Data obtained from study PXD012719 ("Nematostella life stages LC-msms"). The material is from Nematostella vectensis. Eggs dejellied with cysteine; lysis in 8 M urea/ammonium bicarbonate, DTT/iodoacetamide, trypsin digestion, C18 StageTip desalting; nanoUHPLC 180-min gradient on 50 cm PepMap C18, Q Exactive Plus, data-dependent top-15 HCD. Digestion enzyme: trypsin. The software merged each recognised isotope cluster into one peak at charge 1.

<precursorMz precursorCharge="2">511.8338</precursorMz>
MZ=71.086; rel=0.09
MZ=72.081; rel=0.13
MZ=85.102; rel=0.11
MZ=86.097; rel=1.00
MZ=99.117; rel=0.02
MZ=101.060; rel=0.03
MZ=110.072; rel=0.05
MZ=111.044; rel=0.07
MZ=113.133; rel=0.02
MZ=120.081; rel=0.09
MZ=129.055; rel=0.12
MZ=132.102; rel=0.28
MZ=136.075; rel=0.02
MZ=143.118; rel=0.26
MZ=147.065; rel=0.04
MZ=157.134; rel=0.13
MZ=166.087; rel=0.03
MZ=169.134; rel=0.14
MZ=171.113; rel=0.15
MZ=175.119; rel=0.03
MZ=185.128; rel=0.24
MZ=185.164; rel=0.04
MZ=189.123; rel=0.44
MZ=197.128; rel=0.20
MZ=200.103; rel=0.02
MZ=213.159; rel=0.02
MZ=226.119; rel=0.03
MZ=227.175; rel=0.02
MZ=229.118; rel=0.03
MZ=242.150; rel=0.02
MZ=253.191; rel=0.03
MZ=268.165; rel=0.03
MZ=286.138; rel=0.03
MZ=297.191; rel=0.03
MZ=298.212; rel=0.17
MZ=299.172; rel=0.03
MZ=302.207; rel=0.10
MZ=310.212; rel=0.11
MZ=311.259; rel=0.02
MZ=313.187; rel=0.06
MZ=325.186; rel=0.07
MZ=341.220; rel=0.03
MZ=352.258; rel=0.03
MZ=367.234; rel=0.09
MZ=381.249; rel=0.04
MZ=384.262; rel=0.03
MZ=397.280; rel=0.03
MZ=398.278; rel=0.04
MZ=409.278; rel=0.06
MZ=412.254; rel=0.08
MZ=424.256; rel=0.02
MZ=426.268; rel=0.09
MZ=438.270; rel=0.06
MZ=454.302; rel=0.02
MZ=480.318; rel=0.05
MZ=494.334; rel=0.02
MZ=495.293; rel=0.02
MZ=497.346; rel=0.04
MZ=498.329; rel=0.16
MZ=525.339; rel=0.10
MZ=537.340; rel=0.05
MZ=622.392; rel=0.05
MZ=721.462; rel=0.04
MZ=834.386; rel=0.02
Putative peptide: ALLVGAPVIGL
How sure: confident, 99%
Mods: none; Calculated monoisotopic mass: 1021.6536 Da; Error: -0.5 ppm; Share of listed intensity explained: 68%; Bond coverage: 9 of 10; Protein: Propionyl-CoA carboxylase beta chain, mitochondrial (NEMVEDRAFT_v1g188859, A7SED5); Species: Nematostella vectensis; Measured neutral mass: 1021.653 Da; Termini: one end was not made by the enzyme
Peak labels:
132.10 y1
189.12 y2
302.21 y3
498.33 y5
185.13 b2
298.21 b3
397.28 b4
454.30 b5
525.34 b6
622.39 b7
721.46 b8
171.11 y2-H2O
157.13 a2
497.35 a6
169.13 internal PV-CO
185.16 internal LV-CO
197.13 internal PV
213.16 internal LV
226.12 internal GAP
227.18 internal LL
268.17 internal APV
310.21 internal PVI
325.19 internal VGAP
341.22 internal LVGA
367.23 internal PVIG
381.25 internal APVI
72.08 immonium V
86.10 immonium L/I